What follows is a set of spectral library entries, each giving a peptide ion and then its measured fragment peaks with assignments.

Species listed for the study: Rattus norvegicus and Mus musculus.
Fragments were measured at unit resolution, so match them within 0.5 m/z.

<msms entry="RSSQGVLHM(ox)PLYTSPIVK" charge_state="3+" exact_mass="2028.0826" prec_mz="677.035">
<mz>147.1 246.2 399.2 419.3 433.3 434.2 456.3 460.5 462.8 467.2 475.1 482.7 506.7 507.5 543.8 551.9 580.1 612.2 613.7 615.0 617.5 645.2 656.1 661.6 679.8 683.8 693.6 700.2 701.2 719.6 728.3 729.3 730.2 734.8 747.2 756.1 769.3 778.6 784.5 785.7 787.3 792.4 802.5 805.4 807.7 837.5 838.4 848.2 849.3 860.7 861.4 865.3 866.3 892.4 920.5 921.5 931.0 948.4 1005.5 1012.5 1017.5 1018.6 1019.5 1100.6</mz>
<RelativeIntensity>14 18 14 36 100 23 20 15 13 14 26 14 66 19 18 17 15 38 20 44 14 18 20 14 13 13 20 32 17 16 77 28 16 23 16 29 29 20 18 13 20 15 14 20 31 14 17 16 14 22 15 32 14 19 33 19 17 17 16 17 65 34 34 18</RelativeIntensity>
<ann>"y1" "y2" "" "" "b8++" "" "y4" "" "b12+++" "" "" "" "b9++" "" "" "" "" "b11++" "" "b6" "" "" "" "" "" "" "b12++" "" "" "" "b7" "b7 M+1" "" "b13-H2O++" "" "" "" "" "" "" "b14++" "" "" "" "" "" "" "" "" "" "" "b8" "b8 M+1" "b16++" "y8" "y8 M+1" "" "" "" "b9" "y9" "y9 M+1" "" ""</ann>
</msms>
Est. probability: 0.99

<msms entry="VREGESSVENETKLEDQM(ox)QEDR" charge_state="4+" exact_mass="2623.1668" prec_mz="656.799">
<mz>129.2 175.1 230.1 244.0 290.2 355.2 364.1 419.1 443.9 547.1 548.1 568.0 571.2 622.5 631.2 640.3 654.6 659.3 660.2 694.2 705.3 715.2 717.3 727.3 728.3 729.5 745.2 746.2 747.3 758.4 759.4 794.6 805.4 816.3 817.3 818.6 822.1 826.5 827.3 844.3 845.4 846.3 850.0 850.9 859.2 873.3 874.3 882.5 883.3 891.6 902.7 910.6 937.4 973.5 974.5 1002.4 1003.2 1048.9 1066.5 1067.3 1115.4 1116.5 1179.5 1180.5</mz>
<RelativeIntensity>18 19 15 16 15 19 17 21 14 39 24 14 35 19 14 21 19 14 16 15 37 21 35 80 58 21 100 65 21 20 13 18 13 36 33 20 22 33 22 55 37 18 15 15 19 17 18 32 16 34 13 14 15 20 15 23 21 14 26 19 30 22 23 26</RelativeIntensity>
<ann>"" "y1" "" "" "y2" "" "" "y3" "" "y4" "" "" "b5" "" "" "b6-H2O" "" "b12++" "" "y5" "" "" "" "b7-H2O" "" "" "b7" "" "" "" "" "" "" "" "" "" "y6" "y13++" "" "b8 or b15++" "" "" "" "" "" "" "" "" "" "" "" "" "y7" "b9" "b9 M+1" "" "" "" "y8" "y8 M+1" "" "" "y9" ""</ann>
</msms>
Est. probability: 0.99